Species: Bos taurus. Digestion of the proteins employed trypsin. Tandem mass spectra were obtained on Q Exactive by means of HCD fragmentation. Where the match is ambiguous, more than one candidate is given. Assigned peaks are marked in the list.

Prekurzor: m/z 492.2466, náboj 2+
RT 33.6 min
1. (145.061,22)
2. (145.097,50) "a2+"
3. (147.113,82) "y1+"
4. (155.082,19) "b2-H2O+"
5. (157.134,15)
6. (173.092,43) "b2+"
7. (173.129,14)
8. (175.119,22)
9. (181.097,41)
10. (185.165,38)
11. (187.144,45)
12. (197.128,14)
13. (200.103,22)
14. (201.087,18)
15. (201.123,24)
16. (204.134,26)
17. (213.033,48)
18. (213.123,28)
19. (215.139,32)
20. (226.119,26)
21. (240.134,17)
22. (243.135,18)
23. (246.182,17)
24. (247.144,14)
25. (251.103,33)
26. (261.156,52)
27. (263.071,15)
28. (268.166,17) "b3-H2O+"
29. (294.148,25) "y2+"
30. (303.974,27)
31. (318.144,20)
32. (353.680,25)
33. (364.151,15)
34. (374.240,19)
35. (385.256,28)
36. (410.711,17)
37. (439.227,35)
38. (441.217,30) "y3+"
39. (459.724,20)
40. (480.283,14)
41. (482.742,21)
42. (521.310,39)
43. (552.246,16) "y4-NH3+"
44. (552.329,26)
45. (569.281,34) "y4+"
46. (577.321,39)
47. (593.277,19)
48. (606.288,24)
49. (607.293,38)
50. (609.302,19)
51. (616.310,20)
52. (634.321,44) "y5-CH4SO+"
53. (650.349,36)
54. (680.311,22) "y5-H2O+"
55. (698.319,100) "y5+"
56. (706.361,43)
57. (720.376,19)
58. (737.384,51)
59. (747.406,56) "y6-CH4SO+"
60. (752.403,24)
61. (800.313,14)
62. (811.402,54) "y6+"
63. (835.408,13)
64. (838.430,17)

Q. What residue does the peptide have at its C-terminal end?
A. K, lysine.

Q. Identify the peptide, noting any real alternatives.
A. ATIEQFM(+15.99)K [99%]
Another precursor seems to contribute: SGTSEFLNK, 2+, precursor 491.75. Ions: b2+ 145.06, y2+ 261.16, y3+ 374.24, y4+ 521.31, y5+ 650.35, y6+ 737.38, y7+ 838.43